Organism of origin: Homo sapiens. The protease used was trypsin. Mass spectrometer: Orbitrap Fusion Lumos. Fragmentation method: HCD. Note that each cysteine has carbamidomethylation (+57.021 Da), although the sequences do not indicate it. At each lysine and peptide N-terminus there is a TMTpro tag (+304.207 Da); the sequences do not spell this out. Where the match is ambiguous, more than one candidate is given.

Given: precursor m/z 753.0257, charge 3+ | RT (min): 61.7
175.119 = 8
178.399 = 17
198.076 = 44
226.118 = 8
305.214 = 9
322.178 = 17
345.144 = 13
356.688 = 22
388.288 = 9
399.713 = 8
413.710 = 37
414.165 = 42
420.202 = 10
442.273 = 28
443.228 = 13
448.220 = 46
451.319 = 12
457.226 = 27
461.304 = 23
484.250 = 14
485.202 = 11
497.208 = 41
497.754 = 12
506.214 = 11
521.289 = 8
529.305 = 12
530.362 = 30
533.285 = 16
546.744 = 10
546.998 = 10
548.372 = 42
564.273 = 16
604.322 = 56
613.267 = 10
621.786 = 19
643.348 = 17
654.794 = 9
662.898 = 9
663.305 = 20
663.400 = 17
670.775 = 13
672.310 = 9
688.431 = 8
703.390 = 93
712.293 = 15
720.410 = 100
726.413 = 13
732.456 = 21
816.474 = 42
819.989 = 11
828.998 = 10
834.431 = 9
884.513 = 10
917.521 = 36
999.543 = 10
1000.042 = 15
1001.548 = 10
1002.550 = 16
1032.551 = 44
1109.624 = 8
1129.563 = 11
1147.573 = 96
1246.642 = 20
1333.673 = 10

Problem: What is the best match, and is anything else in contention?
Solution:
  HSNS(ph)NSVDDTIVALNMR 0.99

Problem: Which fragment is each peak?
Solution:
- 175.12: y1
- 305.21: intact tag
- 322.18: b3++
- 356.69: b4-H3PO4++
- 413.71: b5-H3PO4++
- 420.20: y3
- 442.27: b1
- 457.23: b6-H3PO4++
- 497.21: b6-H2O++
- 506.21: b6++
- 529.31: b2
- 533.29: y4
- 546.74: b7-H2O++
- 564.27: b8-H3PO4++
- 604.32: y5
- 613.27: b8++
- 621.79: b9-H3PO4++
- 643.35: b3
- 670.78: b9++
- 672.31: b10-H3PO4++
- 703.39: y6
- 712.29: b10-H2O++
- 816.47: y7
- 917.52: y8
- 1032.55: y9
- 1129.56: y10-H2O
- 1147.57: y10
- 1246.64: y11
- 1333.67: y12

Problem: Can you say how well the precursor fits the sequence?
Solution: The mass error is +1.0 ppm, as the calculated m/z is 753.0250.

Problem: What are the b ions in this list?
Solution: b1, b2, b3, b6, b8 and b9.

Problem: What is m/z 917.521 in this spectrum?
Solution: The peak at m/z 917.521 is y8: the last 8 residues (TIVALNMR), charge 1+.

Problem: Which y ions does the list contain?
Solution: y1, y3, y4, y5, y6, y7, y8, y9, y10, y11 and y12.